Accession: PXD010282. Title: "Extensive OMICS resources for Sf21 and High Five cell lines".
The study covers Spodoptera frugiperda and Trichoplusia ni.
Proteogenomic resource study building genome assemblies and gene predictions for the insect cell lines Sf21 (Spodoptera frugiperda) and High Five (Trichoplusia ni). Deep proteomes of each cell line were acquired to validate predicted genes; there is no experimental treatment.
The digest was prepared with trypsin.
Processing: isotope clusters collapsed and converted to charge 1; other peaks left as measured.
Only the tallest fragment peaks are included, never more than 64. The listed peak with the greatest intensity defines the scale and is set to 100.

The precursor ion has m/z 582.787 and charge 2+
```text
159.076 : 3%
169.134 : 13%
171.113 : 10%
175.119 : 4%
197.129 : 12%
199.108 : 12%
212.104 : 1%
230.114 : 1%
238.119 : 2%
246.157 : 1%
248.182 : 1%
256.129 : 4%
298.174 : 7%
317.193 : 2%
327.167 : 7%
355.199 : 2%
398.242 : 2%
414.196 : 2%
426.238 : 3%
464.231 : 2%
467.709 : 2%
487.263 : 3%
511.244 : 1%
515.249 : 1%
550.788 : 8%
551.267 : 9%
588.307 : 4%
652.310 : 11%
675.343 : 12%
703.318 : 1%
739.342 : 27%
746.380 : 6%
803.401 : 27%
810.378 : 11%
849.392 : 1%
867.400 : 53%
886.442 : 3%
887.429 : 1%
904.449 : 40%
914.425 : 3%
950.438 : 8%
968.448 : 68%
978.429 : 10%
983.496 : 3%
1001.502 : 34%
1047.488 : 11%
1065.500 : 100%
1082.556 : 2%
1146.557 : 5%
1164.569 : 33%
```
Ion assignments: 175.119 is y1; 246.157 is y2; 317.193 is y3; 464.231 is y4; 551.267 is y5; 652.310 is y6; 739.342 is y7; 810.378 is y8; 867.400 is y9; 968.448 is y10; 1065.500 is y11; 197.129 is b2; 298.174 is b3; 355.199 is b4; 426.238 is b5; 487.263 is y5-CH4SO; 588.307 is y6-CH4SO; 675.343 is y7-CH4SO; 746.380 is y8-CH4SO; 803.401 is y9-CH4SO; 849.392 is y9-H2O; 904.449 is y10-CH4SO; 950.438 is y10-H2O; 1001.502 is y11-CH4SO; 1047.488 is y11-H2O; 169.134 is a2; 398.242 is a5; 550.788 is parent-CH4SO²⁺; 1164.569 is parent; 159.076 is internal TG; 171.113 is internal PT-CO; 199.108 is internal PT; 212.104 is internal TGA-H2O; 230.114 is internal TGA; 238.119 is internal PTG-H2O; 256.129 is internal PTG; 327.167 is internal PTGA; 414.196 is internal PTGAS; 515.249 is internal PTGAST
Leading candidate: VPTGASTSM(+15.99)AAR
Conf.: high
Molecular formula: C46H81N15O18S
Cleavages seen: 11 of 11
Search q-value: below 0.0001
Residues whose order the peaks leave open: none